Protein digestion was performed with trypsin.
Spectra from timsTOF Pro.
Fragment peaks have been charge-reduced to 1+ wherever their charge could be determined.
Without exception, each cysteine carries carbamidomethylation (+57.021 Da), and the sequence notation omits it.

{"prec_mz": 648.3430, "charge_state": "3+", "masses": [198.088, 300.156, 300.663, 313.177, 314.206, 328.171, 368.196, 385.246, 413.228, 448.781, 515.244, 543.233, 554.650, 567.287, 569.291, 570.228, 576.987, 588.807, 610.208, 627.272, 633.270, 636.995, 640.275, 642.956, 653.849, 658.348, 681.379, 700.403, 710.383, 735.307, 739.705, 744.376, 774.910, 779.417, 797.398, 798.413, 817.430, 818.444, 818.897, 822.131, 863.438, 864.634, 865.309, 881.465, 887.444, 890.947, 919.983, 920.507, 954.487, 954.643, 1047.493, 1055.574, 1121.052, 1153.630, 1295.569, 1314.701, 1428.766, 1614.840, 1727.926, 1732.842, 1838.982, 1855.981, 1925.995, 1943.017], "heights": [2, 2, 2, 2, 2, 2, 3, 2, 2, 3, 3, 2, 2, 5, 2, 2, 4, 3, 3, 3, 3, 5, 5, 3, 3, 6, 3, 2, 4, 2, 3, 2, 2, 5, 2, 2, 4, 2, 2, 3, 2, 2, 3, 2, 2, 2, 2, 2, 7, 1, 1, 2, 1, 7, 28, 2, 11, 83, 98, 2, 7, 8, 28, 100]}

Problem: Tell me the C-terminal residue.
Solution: Lysine [K].

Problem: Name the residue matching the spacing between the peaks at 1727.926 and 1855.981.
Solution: The difference is 128.055, which corresponds to glutamine (Q), residue mass 128.059.

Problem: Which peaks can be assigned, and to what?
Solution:
mz,ion
567.287,y(4)
817.430,y(6)
954.487,y(7)
658.348,y(10) 2+
1428.766,y(11)
779.417,y(12) 2+
1614.840,y(13)
1727.926,y(14)
1855.981,y(15)
515.244,b(5)
1838.982,y(15)-NH3
919.983,y(15)-NH3 2+
198.088,b(2)-H2O
368.196,b(4)-H2O
1943.017,parent
300.156,internal IGE

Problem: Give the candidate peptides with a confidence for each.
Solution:
  SQIGELYVVHHLWAYK	very strong, 99%

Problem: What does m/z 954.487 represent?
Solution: Ion: y(7). m/z: 954.487. Corresponds to the last 7 residues (HHLWAYK), charge 1+.

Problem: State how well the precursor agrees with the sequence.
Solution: Since the calculated m/z is 648.3440, the error works out to -1.5 ppm.